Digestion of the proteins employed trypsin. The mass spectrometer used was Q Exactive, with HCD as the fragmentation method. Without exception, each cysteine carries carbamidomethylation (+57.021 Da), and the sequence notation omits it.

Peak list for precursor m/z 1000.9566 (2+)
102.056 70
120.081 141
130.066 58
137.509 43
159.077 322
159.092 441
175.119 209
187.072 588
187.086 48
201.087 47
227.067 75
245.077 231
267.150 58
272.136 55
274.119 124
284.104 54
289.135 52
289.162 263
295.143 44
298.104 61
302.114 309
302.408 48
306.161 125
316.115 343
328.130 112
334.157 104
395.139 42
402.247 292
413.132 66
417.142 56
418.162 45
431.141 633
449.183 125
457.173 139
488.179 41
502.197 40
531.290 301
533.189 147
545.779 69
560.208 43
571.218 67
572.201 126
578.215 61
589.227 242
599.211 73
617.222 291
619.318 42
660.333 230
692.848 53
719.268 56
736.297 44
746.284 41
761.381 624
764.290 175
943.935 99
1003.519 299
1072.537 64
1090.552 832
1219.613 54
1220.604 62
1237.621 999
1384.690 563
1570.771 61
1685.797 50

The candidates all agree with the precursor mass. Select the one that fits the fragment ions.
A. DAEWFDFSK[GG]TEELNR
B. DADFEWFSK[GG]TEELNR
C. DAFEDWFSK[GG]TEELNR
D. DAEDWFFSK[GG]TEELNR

DAEDWFFSK[GG]TEELNR, labeled D.

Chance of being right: 99%
Marked peaks: 102.06 imm. E | 120.08 imm. F | 159.08 a(2) | 159.09 imm. W | 175.12 y(1) | 187.07 b(2) | 201.09 internal AE | 227.07 internal ED-H2O | 245.08 internal ED | 267.15 internal FF-CO | 272.14 y(2)-NH3 | 274.12 internal DW-CO | 289.16 y(2) | 295.14 internal FF | 298.10 b(3)-H2O | 302.11 internal DW | 306.16 internal WF-CO | 316.12 b(3) | 334.16 internal WF | 402.25 y(3) | 413.13 b(4)-H2O | 431.14 b(4) | 449.18 internal DWF | 502.20 internal AEDW | 531.29 y(4) | 545.78 y(8)++ | 589.23 a(5) | 599.21 b(5)-H2O | 617.22 b(5) | 619.32 y(9)++ | 660.33 y(5) | 692.85 y(10)++ | 736.30 a(6) | 746.28 b(6)-H2O | 761.38 y(6) | 764.29 b(6) | 1003.52 y(7) | 1072.54 y(8)-H2O | 1090.55 y(8) | 1219.61 y(9)-H2O | 1220.60 y(9)-NH3 | 1237.62 y(9) | 1384.69 y(10) | 1570.77 y(11) | 1685.80 y(12)